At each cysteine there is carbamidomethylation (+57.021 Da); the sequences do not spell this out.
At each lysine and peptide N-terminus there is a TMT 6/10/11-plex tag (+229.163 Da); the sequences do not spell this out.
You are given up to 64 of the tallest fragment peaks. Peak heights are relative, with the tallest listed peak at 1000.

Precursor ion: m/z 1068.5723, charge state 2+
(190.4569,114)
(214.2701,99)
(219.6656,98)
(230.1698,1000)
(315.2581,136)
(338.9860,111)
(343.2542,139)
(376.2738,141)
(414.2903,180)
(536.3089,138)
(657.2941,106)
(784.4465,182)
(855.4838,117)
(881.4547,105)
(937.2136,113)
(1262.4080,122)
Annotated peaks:
mz,ion
376.2738,y1
536.3089,y2
343.2542,b1
414.2903,b2
784.4465,b5
855.4838,b6
315.2581,a1
230.1698,tag ion
Potential peptides:
  LAQQNAVTSLSEECK, 90%
Chemical formula: C84[13C]8H156N22[15N]2O31S
Theoretical neutral mass: 2135.1298 Da
Precursor mass error: +0.1 ppm
Protein match: Protein-tyrosine kinase 2-beta (PTK2B, Q14289)
Residues: 959-973
Measured neutral mass: 2135.130 Da
Residues the ladder does not order: Q3-N5, V7-E13

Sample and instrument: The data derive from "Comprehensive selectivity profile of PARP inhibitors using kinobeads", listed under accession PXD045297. Taxon: Homo sapiens. Kinobeads competition pull-down with PARP inhibitors (olaparib, talazoparib, niraparib) in a lysate mix of human cell lines and placenta, in a 9-point dose-response with TMT quantification. The aim is to find kinase off-targets of each inhibitor. Conditions of this sample: material: lysate mix of HEK293, K-562, HepG2 cells and placenta; method: kinobeads pull-down, TMT labelled. Enzyme used for proteolysis: trypsin.